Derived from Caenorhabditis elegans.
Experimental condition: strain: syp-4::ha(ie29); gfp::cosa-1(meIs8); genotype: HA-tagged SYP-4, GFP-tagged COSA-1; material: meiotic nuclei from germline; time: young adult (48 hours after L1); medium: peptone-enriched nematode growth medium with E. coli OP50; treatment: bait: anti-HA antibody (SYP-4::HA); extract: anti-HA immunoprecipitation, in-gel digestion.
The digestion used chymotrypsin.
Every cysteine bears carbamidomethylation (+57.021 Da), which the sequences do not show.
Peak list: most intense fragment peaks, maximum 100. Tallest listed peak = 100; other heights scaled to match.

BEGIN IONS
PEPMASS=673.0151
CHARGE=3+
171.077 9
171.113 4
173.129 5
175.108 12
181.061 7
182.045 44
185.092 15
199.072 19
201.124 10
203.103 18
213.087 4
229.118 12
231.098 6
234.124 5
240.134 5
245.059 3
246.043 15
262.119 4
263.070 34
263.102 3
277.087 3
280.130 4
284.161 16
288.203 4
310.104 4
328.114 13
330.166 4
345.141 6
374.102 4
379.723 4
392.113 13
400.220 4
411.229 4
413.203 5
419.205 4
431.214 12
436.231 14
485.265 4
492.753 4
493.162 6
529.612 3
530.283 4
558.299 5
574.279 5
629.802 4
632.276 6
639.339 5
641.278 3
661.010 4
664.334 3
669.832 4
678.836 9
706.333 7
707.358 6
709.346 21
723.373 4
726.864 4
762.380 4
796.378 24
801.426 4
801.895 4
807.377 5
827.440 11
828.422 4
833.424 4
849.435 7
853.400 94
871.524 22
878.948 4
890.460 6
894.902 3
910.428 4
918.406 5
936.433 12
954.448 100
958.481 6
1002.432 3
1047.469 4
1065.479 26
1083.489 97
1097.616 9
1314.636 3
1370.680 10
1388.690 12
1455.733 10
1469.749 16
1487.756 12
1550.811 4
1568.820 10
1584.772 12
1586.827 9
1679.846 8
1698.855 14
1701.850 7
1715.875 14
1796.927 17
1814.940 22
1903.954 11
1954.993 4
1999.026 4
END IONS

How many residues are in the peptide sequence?
18 residues in total.

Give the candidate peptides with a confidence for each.
TTVEVVGTDEDRARAERL
Chance of being right: 99%
Could also be: none

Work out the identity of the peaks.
[(288.203, "y2"), (871.524, "y7"), (558.299, "y9^2+"), (1388.690, "y12"), (1487.756, "y13"), (1586.827, "y14"), (1715.875, "y15"), (1814.940, "y16"), (203.103, "b2"), (431.214, "b4"), (530.283, "b5"), (400.220, "y3-17"), (485.265, "y8-17^2+"), (1314.636, "y11-17"), (1370.680, "y12-18"), (1469.749, "y13-18"), (1568.820, "y14-18"), (1698.855, "y15-17"), (849.435, "y15-18^2+"), (1796.927, "y16-18"), (185.092, "b2-18"), (284.161, "b3-18"), (413.203, "b4-18"), (175.108, "a2"), (330.166, "TVE internal")]

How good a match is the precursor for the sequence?
By calculation the m/z is 673.0151, which means an error of -0.1 ppm.

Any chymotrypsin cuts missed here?
Zero.

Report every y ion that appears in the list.
y2, y7, y9, y12, y13, y14, y15 and y16.

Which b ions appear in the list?
b2, b4 and b5.